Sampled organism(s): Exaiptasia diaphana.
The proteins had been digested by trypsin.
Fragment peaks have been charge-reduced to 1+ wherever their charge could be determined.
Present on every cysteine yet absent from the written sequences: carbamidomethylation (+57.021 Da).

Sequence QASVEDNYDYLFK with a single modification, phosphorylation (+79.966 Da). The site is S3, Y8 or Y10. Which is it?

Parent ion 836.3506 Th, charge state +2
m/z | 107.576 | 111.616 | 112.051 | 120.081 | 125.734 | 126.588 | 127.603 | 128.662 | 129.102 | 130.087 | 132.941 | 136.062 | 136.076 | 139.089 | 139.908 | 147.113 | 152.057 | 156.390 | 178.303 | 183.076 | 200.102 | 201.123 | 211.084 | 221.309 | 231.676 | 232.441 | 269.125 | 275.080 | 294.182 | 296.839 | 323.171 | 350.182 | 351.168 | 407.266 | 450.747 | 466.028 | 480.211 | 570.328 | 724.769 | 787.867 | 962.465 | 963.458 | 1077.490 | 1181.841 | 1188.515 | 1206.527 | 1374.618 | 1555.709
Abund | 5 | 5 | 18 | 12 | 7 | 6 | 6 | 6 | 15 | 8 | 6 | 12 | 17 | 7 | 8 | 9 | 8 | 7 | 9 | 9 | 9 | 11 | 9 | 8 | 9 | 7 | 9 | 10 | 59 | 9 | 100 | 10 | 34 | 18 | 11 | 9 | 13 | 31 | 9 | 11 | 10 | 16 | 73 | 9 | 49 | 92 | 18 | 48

The answer is S3, corresponding to QAS(ph)VEDNYDYLFK. Localization to S3 is in line with y(7) at 962.465, y(8) at 1077.490 and y(9) at 1206.527; localization to Y8 is not. S3 accounts for y(4) at 570.328, y(8) at 1077.490 and y(9) at 1206.527, which Y10 cannot do.

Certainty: very strong
Peak identities: 120.081: imm. F, 129.102: y(1)-H2O, 130.087: y(1)-NH3, 136.076: imm. Y, 147.113: y(1), 183.076: b(2)-NH3, 200.102: b(2), 269.125: b(3)-H3PO4, 294.182: y(2), 407.266: y(3), 570.328: y(4), 962.465: y(7), 1077.490: y(8), 1188.515: y(9)-H2O, 1206.527: y(9), 1374.618: y(11)-H3PO4